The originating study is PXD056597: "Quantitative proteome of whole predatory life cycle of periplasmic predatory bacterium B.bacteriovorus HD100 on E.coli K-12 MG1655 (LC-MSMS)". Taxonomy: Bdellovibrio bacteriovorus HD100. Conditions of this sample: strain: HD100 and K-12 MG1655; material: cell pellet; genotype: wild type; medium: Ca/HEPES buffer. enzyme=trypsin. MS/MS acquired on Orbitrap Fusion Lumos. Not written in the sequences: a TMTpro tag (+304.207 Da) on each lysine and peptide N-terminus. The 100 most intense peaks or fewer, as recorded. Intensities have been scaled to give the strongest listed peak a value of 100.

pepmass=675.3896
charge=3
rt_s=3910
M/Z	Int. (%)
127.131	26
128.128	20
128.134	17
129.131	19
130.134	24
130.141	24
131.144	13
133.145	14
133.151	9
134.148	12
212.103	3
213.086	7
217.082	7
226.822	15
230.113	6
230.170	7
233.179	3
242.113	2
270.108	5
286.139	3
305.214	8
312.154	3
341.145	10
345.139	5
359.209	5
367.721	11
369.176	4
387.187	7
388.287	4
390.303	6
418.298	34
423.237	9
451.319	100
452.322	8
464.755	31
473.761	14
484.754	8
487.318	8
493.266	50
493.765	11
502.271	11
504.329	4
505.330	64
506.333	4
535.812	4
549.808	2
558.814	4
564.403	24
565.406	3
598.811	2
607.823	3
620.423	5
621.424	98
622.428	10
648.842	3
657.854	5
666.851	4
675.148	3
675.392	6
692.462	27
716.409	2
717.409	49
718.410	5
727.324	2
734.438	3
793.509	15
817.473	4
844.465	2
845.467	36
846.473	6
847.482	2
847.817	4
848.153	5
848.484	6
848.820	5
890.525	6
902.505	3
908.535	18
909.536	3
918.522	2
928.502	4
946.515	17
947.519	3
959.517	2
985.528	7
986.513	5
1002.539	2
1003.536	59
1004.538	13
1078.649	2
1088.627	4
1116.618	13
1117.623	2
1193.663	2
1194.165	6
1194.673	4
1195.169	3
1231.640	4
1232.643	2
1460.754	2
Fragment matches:
mz,ion
451.319,y1
621.424,y3
505.330,b2
1003.536,b7
717.409,b4
845.467,b5
418.298,b1
692.462,y4
127.131,reporter ion
130.141,reporter ion
564.403,y2
130.134,reporter ion
128.128,reporter ion
129.131,reporter ion
908.535,y6
128.134,reporter ion
946.515,b6
793.509,y5
133.145,reporter ion
131.144,reporter ion
1116.618,b8
1004.538,b7 M+1
134.148,reporter ion
341.145,int. PDQ
622.428,y3 M+1
133.151,reporter ion
487.318,b2-H2O
305.214,cleaved tag
452.322,y1 M+1
217.082,int. DT
387.187,int. TGID
985.528,b7-H2O
213.086,int. PD
846.473,b5 M+1
230.113,int. QT
675.392,precursor+++
890.525,y6-H2O
390.303,a1
986.513,b7-NH3
345.139,int. DQT
718.410,b4 M+1
506.333,b2 M+1
928.502,b6-H2O
817.473,a5
1231.640,b9
1088.627,a8
909.536,y6 M+1
286.139,int. GID
212.103,int. QT-H2O
565.406,y2 M+1
947.519,b6 M+1
918.522,a6
1460.754,b12
1232.643,b9 M+1
1078.649,y8
847.482,b5 M+2
1117.623,b8 M+1
Call: ISPDQTGIDTAGIK
ID confidence: 99%
Not ruled out: none
Elemental formula: C76[13C]14H152N18[15N]4O29 | Monoisotopic mass: 2023.1447 Da | Explained intensity: 76% | Cleavages seen: 12 of 13 | Protein's organism: Bdellovibrio bacteriovorus